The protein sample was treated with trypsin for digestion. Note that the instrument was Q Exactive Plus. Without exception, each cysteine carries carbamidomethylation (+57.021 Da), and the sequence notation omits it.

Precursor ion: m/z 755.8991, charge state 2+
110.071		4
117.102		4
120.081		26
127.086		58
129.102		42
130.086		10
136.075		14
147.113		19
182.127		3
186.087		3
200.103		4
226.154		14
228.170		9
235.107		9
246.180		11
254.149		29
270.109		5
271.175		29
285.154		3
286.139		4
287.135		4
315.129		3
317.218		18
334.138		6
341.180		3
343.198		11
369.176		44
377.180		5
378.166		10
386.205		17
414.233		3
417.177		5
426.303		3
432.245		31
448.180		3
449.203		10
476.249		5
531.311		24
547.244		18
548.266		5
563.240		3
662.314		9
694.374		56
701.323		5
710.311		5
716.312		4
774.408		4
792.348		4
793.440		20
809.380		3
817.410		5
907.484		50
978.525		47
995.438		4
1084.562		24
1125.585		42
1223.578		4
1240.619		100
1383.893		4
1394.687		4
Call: VK(carb)DFANVYVDAVK
Confidence in the match: uncertain
Next best: (carb)-VKDFANVYVDAVK, outside chance
Observed mass: 1509.784 Da
Peak annotations (first sequence):
110.071		4 (?)
117.102		4 (?)
120.081		26 (imm F)
127.086		58 (?)
129.102		42 (y1-H2O)
130.086		10 (y1-NH3)
136.075		14 (imm Y)
147.113		19 (y1)
182.127		3 (?)
186.087		3 (internal AN)
200.103		4 (?)
226.154		14 (?)
228.170		9 (y2-H2O)
235.107		9 (?)
246.180		11 (y2)
254.149		29 (b2-NH3)
270.109		5 (?)
271.175		29 (b2)
285.154		3 (internal ANV)
286.139		4 (internal VDA)
287.135		4 (internal K(carb)D)
315.129		3 (?)
317.218		18 (y3)
334.138		6 (internal DFA)
341.180		3 (?)
343.198		11 (?)
369.176		44 (b3-NH3)
377.180		5 (internal NVY)
378.166		10 (internal YVD)
386.205		17 (b3)
414.233		3 (y4-H2O)
417.177		5 (?)
426.303		3 (?)
432.245		31 (y4)
448.180		3 (internal DFAN)
449.203		10 (internal YVDA)
476.249		5 (internal NVYV)
531.311		24 (y5)
547.244		18 (?)
548.266		5 (?)
563.240		3 (?)
662.314		9 (?)
694.374		56 (y6)
701.323		5 (b6-NH3)
710.311		5 (?)
716.312		4 (?)
774.408		4 (?)
792.348		4 (?)
793.440		20 (y7)
809.380		3 (?)
817.410		5 (b7)
907.484		50 (y8)
978.525		47 (y9)
995.438		4 (?)
1084.562		24 (?)
1125.585		42 (y10)
1223.578		4 (y11-NH3)
1240.619		100 (y11)
1383.893		4 (?)
1394.687		4 (y12-NH3)